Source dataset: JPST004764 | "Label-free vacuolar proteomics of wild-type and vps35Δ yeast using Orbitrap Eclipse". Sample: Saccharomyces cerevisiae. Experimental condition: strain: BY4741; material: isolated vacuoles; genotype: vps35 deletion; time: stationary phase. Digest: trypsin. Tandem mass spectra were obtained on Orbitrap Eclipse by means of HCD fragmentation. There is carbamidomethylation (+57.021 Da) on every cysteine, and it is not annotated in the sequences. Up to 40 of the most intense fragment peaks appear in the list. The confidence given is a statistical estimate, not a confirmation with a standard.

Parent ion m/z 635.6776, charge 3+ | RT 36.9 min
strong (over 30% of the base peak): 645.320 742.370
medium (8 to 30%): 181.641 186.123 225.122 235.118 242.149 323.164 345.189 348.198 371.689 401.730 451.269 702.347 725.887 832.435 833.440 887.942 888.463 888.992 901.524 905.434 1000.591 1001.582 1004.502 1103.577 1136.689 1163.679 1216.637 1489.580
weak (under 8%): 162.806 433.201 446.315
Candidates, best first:
#1 LQNVPHLVVYPPAESNK - confident
Mods: none; Chemical formula: C87H137N23O25; Theoretical neutral mass: 1904.0156 Da; Precursor mass error: -2.4 ppm; Matched intensity: 71%; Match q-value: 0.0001; Source protein: Dolichyl-diphosphooligosaccharide--protein glycosyltransferase subunit OST6 (OST6, Q03723); Protein's organism: Saccharomyces cerevisiae; Neutral mass: 1904.011 Da; Order taken from the database: L1-Q2, N3-V4, P5-H6, P12-K17
What each peak is:
225.122	b2-NH3
235.118	internal-PH
242.149	b2
323.164	y6^2+
345.189	b6^2+
371.689	y7^2+
401.730	b7^2+
451.269	b8^2+
645.320	y6
725.887	y13^2+
742.370	y7
832.435	y15^2+
901.524	b8
905.434	y8
1000.591	b9
1004.502	y9
1103.577	y10